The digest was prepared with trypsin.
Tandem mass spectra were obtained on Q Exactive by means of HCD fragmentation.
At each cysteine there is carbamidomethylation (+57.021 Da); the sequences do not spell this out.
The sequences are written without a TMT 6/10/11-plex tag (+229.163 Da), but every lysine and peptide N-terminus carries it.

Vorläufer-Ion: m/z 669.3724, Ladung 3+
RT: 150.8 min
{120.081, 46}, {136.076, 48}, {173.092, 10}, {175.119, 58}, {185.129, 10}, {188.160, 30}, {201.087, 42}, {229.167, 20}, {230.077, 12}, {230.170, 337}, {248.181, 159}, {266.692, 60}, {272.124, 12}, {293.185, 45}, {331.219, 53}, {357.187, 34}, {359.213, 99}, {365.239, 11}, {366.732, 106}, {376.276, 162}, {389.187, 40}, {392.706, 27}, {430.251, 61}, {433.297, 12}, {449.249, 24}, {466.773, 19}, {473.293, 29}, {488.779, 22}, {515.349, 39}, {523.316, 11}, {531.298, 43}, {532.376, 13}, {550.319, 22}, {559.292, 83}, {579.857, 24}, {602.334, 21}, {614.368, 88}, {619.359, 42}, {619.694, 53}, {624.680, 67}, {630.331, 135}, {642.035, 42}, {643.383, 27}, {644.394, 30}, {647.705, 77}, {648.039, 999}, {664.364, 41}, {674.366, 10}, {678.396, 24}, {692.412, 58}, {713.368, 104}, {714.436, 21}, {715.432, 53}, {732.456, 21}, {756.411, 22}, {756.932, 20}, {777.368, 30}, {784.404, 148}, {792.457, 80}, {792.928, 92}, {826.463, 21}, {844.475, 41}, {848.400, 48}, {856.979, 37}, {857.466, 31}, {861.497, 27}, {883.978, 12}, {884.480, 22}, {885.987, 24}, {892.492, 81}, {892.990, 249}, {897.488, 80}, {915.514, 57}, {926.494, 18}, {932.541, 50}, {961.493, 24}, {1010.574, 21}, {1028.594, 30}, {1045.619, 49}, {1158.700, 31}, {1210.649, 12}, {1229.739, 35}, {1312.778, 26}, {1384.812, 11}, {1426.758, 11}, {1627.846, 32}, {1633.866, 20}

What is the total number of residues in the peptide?
Peptide length = 14 residues.

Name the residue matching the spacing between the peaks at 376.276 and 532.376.
The two peaks differ by 156.100; this matches arginine (R), residue mass 156.101.

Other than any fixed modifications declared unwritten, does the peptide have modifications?
Yes. Modification entry: oxidation on M5.

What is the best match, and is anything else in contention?
1. EAEAM[Oxidation]ALLAEAERK (0.99)

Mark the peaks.
230.170,whole tag
266.692,y2++
272.124,int. AEA
357.187,int. AER
359.213,b1+
366.732,y4++
376.276,y1+
430.251,b2+
466.773,y6++
515.349,y2-NH3+
523.316,y7++
531.298,a3+
532.376,y2+
559.292,b3+
579.857,y8++
602.334,a4+
630.331,b4+
644.394,y3-NH3+
648.039,precursor-CH4SO+++
713.368,b5-CH4SO+
715.432,y4-NH3+
732.456,y4+
777.368,b5+
784.404,b6-CH4SO+
844.475,y5-NH3+
848.400,b6+
861.497,y5+
897.488,b7-CH4SO+
915.514,y6-NH3+
932.541,y6+
961.493,b7+
1010.574,b8-CH4SO+
1028.594,y7-NH3+
1045.619,y7+
1158.700,y8+
1210.649,b10-CH4SO+
1229.739,y9+
1312.778,y10-CH4SO+

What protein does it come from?
Alpha-soluble NSF attachment protein (NAPA, P54920), residues 7 to 20.

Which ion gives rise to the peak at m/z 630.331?
The peak at m/z 630.331 comes from b4+, that is, the first 4 residues (EAEA), charge 1+.

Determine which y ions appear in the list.
y1, y2, y4, y5, y6, y7, y8 and y9.